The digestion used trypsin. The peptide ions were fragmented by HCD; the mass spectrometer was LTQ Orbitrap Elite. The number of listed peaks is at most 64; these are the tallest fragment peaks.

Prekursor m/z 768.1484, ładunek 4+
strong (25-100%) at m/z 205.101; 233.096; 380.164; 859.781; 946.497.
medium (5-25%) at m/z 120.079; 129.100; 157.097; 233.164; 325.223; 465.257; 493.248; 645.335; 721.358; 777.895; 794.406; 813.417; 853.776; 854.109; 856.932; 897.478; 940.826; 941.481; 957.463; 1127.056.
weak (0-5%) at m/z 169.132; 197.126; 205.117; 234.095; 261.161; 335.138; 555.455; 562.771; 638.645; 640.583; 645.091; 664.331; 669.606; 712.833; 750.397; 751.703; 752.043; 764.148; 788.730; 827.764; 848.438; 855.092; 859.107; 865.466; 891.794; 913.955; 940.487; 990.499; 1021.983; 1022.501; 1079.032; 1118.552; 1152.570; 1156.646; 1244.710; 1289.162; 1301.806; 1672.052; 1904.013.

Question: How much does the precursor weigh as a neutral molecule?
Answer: With 1.00728 as the proton mass, (m/z − 1.00728) × 4 = 3068.564 Da.

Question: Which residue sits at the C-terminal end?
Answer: Lysine (K)

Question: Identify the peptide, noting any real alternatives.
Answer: TMFLPVKPLESNSALNSQNEHTEVQKK
Conf.: 99%

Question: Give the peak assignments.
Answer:
mz,ion
120.079,immonium F
169.132,internal PV-28
197.126,internal PV
205.101,a2
233.096,b2
233.164,internal FL-28
261.161,internal FL
325.223,internal PVK
380.164,b3
493.248,b4
638.645,y17^3+
664.331,y11^2+
712.833,y12-17^2+
721.358,y12^2+
751.703,y20^3+
752.043,y20^3+ iso1
777.895,y13^2+
794.406,y21^3+
813.417,y14^2+
856.932,y15^2+
859.781,y23^3+
897.478,y24^3+
913.955,y16^2+
946.497,y25^3+
957.463,y17^2+
1021.983,y18^2+
1118.552,y20-17^2+
1127.056,y20^2+
1156.646,b10
1289.162,y23^2+

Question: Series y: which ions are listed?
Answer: y11, y12, y13, y14, y15, y16, y17, y18, y20, y21, y23, y24 and y25.

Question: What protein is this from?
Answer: Pre-mRNA-splicing factor cwf28 (cwf28, O43031), residues 248 to 274.

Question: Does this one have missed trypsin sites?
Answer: 1 missed: after K26.